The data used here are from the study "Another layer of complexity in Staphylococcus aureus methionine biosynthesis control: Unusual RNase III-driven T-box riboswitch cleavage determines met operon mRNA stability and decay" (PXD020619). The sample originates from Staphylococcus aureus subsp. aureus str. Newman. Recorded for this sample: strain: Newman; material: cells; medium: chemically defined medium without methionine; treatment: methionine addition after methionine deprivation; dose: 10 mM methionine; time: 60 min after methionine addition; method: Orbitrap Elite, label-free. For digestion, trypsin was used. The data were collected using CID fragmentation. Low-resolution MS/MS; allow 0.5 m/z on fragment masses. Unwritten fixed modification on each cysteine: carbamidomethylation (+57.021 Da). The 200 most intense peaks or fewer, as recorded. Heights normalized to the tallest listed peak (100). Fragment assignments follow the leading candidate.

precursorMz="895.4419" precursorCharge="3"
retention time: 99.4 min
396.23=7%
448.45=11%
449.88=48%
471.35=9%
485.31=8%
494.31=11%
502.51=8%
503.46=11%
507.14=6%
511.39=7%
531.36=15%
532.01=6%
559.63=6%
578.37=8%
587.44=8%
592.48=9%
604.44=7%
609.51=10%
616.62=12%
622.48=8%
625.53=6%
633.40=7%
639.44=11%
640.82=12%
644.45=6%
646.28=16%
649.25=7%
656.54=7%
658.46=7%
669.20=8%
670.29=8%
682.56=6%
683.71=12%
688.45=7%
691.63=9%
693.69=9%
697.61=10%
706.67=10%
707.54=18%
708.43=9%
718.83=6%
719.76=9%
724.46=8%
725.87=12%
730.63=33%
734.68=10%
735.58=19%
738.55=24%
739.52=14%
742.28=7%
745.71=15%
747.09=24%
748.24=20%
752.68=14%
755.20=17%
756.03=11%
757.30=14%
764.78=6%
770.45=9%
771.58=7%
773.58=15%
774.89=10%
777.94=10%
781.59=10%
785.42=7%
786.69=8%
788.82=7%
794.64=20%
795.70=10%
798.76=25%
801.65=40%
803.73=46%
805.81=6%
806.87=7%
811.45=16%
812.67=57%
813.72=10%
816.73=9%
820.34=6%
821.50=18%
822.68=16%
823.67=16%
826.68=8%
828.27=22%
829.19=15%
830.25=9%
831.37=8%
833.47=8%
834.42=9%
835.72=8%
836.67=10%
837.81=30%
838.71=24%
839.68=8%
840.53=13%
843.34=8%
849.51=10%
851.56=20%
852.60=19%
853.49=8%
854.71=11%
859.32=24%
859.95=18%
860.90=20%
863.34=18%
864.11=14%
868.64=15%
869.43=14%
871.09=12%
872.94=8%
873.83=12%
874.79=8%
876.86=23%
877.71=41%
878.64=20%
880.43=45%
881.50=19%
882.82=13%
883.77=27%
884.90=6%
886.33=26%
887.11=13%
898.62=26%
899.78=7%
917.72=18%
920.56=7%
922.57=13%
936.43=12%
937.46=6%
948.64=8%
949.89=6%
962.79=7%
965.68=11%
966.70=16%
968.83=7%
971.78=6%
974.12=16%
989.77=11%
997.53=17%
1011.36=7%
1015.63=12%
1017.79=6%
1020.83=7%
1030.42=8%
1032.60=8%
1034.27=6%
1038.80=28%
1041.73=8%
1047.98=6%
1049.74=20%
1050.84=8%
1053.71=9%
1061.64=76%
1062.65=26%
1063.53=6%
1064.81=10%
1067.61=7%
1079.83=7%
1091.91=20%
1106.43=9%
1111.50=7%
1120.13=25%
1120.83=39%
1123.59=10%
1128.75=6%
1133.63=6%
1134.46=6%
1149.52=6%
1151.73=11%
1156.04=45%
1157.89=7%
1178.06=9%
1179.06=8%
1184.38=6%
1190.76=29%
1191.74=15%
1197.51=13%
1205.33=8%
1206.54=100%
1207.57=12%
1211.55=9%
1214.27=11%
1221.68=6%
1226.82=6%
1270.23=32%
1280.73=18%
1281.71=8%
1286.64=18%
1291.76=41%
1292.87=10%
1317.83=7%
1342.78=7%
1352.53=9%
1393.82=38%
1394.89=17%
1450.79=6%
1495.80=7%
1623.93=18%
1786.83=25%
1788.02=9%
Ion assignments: 503.46 y4, 616.62 y5, 730.63 y6, 801.65 y7, 898.62 y8, 449.88 y8++, 1061.64 y9, 1190.76 y10, 1291.76 y11, 917.72 y16++, 974.12 y17++, 1038.80 y18++, 1120.13 y19++, 1156.04 y20++, 1206.54 y21++, 851.56 b7, 1151.73 b10, 1280.73 b11, 640.82 b11++, 1393.82 b12, 697.61 b12++, 1623.93 b14, 812.67 b14++, 1091.91 b19++, 833.47 b7-H2O, 1133.63 b10-H2O, 803.73 b14-H2O++, 899.78 y8 isotope, 1062.65 y9 isotope, 1191.74 y10 isotope, 1281.71 b11 isotope, 1292.87 y11 isotope, 1394.89 b12 isotope
First choice: ICTAYELDGKEITEYPANLDQLK
P(correct): 99%
Alternative assignments: none
Elemental formula: C118H186N28O41S; Theoretical neutral mass: 2683.3051 Da; Intensity explained: 31%; Cleavages seen: 16 of 22; Protein's organism: Staphylococcus aureus